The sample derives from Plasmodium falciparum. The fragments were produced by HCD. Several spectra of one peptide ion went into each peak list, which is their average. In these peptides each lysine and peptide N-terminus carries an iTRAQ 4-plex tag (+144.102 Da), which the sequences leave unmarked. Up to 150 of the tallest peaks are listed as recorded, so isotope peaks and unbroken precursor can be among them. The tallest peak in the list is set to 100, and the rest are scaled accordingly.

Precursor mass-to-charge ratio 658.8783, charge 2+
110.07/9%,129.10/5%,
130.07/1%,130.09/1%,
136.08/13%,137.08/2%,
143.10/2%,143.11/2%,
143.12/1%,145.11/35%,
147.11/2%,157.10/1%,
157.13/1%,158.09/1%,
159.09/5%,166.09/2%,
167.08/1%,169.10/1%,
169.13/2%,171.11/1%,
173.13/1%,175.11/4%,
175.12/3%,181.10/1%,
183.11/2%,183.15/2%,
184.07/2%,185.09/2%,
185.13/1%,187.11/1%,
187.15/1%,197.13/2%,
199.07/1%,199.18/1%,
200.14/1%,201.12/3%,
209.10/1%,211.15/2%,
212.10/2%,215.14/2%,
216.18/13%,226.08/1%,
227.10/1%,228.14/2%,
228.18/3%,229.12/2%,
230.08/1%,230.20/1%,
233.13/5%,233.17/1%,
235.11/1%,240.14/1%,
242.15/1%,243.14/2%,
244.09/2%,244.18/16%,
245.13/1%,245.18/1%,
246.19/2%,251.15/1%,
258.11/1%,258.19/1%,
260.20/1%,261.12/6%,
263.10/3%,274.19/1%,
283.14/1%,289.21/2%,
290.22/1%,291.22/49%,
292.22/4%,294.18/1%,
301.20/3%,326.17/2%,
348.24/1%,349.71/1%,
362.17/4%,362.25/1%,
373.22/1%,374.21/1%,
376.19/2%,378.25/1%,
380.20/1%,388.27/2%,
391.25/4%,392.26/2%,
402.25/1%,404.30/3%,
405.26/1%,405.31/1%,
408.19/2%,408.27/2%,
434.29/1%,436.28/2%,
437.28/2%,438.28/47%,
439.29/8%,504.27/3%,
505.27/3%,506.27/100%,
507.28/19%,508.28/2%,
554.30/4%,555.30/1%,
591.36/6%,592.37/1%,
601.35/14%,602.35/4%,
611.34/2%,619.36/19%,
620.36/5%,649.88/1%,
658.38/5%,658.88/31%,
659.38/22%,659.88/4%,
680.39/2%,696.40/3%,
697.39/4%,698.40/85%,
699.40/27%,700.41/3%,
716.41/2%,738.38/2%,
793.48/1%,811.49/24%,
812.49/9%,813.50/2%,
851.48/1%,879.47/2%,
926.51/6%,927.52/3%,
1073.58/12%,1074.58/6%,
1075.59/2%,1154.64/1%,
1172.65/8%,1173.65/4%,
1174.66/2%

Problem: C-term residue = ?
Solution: K = lysine.

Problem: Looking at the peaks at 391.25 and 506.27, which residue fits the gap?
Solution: The spacing of 115.02 matches aspartate (D), whose residue mass is 115.03.

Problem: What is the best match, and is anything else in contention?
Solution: VFDLPYFK
Estimated confidence: 99%

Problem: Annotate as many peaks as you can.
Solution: y1 at 291.22, y2 at 438.28, y3 at 601.35, y4 at 698.40, y4++ at 349.71, y5 at 811.49, y6 at 926.51, y7 at 1073.58, b1 at 244.18, b2 at 391.25, b3 at 506.27, b4 at 619.36, b5 at 716.41, b6 at 879.47, y1-NH3 at 274.19, y4-H2O at 680.39, a1 at 216.18, a4 at 591.36, a6 at 851.48, precursor-H2O++ at 649.88, precursor++ at 658.88, int. LP-CO at 183.15, int. DL-CO at 201.12, int. LP at 211.15, int. DL at 229.12, int. PY-CO at 233.13, int. FD-CO at 235.11, int. PY at 261.12, int. FD at 263.10, int. DLP at 326.17, int. LPY at 374.21, int. FDL at 376.19, int. PYF at 408.19, imm Y at 136.08, tag ion at 145.11, imm Y M+1 at 137.08, b1 M+1 at 245.18, y1 M+1 at 292.22, y2 M+1 at 439.29, b3 M+1 at 507.28, b3 M+2 at 508.28, a4 M+1 at 592.37, y3 M+1 at 602.35, b4 M+1 at 620.36, precursor++ M+1 at 659.38, precursor++ M+2 at 659.88, y4 M+1 at 699.40, y4 M+2 at 700.41, y5 M+1 at 812.49, y5 M+2 at 813.50, y6 M+1 at 927.52, y7 M+1 at 1074.58, y7 M+2 at 1075.59

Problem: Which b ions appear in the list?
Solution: b1, b2, b3, b4, b5 and b6.

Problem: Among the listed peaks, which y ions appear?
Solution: y1, y2, y3, y4, y5, y6 and y7.

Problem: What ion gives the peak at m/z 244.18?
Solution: Identity of m/z 244.18: b1 - the first residue (V), charge 1+.